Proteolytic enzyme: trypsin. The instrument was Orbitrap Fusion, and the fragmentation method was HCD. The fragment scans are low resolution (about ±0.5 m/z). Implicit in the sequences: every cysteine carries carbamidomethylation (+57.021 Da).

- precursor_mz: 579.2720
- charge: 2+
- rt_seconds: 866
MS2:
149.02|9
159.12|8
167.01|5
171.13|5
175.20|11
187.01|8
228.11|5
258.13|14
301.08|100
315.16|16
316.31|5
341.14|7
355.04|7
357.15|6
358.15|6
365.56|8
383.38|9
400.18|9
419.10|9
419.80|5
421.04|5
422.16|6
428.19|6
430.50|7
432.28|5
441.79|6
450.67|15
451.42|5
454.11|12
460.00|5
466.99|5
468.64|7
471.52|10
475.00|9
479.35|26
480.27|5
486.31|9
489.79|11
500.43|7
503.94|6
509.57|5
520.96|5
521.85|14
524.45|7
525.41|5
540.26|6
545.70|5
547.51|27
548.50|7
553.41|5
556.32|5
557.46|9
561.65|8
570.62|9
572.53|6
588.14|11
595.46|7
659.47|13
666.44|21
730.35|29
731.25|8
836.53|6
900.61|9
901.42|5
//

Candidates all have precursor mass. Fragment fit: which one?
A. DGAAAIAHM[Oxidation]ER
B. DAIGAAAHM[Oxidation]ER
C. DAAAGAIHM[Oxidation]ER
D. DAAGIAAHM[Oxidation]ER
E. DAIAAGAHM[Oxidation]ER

The answer is DAAGIAAHM[Oxidation]ER, option D. b and y ions with a match: 9 for A, 12 for B, 11 for C, 16 for D and 10 for E.

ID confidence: near certain, 99%
Marked peaks: 175.20 [y1], 588.14 [y4], 659.47 [y5], 730.35 [y6], 900.61 [y8], 486.31 [y9++], 521.85 [y10++], 187.01 [b2], 258.13 [b3], 315.16 [b4], 428.19 [b5], 836.53 [b9-H2O], 159.12 [a2], 731.25 [y6 iso1], 901.42 [y8 iso1]